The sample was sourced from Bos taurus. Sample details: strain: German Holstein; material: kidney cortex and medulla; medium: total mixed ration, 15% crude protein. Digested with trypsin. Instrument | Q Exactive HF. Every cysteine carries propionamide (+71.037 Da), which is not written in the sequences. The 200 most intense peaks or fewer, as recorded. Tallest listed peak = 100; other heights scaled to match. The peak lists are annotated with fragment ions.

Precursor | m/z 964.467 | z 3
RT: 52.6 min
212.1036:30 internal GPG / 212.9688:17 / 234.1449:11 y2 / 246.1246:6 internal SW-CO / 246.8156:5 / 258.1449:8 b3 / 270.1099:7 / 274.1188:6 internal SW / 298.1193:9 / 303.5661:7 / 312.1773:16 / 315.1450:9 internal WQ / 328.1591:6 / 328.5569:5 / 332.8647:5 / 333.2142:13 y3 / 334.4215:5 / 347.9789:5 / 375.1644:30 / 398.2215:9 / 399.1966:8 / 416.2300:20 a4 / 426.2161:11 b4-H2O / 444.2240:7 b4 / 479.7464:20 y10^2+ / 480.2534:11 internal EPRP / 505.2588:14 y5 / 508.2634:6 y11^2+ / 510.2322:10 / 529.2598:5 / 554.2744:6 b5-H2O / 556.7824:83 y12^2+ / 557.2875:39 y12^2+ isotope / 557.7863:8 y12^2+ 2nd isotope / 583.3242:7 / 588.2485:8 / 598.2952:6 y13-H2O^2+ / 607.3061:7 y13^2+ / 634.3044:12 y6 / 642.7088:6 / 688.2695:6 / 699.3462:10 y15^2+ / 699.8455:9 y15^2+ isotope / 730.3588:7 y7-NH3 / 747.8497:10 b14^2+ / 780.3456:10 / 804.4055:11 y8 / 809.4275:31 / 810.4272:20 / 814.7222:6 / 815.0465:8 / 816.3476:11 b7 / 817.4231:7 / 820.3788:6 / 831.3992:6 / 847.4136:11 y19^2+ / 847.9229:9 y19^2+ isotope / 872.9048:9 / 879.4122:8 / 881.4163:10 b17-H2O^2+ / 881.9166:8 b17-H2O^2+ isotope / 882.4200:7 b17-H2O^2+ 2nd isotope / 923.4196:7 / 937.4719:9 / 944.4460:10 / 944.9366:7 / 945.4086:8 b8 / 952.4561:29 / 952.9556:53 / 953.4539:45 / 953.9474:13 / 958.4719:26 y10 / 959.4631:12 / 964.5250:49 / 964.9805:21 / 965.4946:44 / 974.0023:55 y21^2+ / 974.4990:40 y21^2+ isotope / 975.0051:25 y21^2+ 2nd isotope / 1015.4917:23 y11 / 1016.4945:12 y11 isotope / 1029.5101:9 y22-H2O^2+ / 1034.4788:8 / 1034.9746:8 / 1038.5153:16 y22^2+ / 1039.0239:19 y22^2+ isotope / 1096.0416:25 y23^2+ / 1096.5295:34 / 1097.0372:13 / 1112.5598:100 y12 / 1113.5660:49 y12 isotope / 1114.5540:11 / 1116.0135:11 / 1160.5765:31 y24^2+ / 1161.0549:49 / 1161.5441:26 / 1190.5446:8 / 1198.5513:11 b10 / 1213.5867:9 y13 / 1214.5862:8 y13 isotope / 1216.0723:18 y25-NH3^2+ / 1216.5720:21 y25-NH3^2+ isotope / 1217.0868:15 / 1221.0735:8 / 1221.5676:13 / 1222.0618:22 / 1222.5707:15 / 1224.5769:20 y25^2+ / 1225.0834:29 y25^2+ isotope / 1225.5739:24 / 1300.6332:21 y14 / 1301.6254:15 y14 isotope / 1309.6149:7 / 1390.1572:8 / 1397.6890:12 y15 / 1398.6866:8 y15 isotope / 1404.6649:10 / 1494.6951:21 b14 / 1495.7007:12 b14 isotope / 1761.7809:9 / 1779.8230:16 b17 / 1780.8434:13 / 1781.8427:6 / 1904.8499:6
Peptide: LGSWQEDEPRPGAAPSTPGPGGLEGDVSK (confident, 99%)
Elemental formula: C124H191N35O45
Calculated monoisotopic mass: 2890.3733 Da
Explained intensity: 55%
Bond coverage: 18 of 28
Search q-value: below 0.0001
Neutral mass: 2890.379 Da
Residues the ladder does not order: L1-S3, P9-R10, P11-A14, P20-G21, G22-L23, G25-D26, S28-K29